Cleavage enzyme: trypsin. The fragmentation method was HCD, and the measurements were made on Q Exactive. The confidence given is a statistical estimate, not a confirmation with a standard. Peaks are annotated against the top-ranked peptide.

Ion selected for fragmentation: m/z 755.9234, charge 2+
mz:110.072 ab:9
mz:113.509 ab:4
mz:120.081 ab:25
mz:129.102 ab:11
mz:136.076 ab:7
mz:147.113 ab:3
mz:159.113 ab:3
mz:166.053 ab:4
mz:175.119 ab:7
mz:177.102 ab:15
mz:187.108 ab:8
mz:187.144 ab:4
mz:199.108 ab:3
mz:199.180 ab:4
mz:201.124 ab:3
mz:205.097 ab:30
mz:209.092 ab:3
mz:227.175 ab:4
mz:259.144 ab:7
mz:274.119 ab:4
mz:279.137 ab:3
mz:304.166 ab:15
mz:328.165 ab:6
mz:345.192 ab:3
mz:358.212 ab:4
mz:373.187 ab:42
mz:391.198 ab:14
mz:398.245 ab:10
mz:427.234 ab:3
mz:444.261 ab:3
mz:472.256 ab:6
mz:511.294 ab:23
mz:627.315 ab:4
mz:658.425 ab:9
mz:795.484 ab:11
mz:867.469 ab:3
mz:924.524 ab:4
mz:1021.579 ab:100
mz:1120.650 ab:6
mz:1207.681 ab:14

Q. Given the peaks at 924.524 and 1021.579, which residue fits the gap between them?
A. The gap equals 97.055 and corresponds to proline (P), which has a residue mass of 97.053.

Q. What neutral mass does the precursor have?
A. (m/z − 1.00728) × 2 = 1509.832 Da.

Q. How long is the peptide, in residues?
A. Number of residues: 14.

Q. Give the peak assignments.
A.
m/z 175.119: y1 +R
m/z 658.425: y6
m/z 795.484: y7 +H
m/z 398.245: y7(2+)
m/z 924.524: y8 +E
m/z 1021.579: y9 +P
m/z 511.294: y9(2+)
m/z 1120.650: y10 +V
m/z 1207.681: y11 +S
m/z 205.097: b2 +GF
m/z 304.166: b3 +V
m/z 391.198: b4 +S
m/z 358.212: y3-NH3
m/z 373.187: b4-H2O
m/z 472.256: b5-H2O
m/z 177.102: a2
m/z 159.113: internal VS-CO
m/z 187.108: internal VS
m/z 199.180: internal LI-CO
m/z 201.124: internal IS
m/z 227.175: internal LI
m/z 110.072: imm(H)
m/z 120.081: imm(F)

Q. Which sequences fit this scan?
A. GFVSVPEHGLIISR
Estimated confidence: 99%
Also possible: nothing close

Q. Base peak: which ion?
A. m/z 1021.579 is labelled y9, which refers to the last 9 residues (PEHGLIISR), charge 1+.

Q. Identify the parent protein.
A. Aminomethyltransferase (gcvT, B5Y9D5, Coprothermobacter proteolyticus), residues 170 to 183.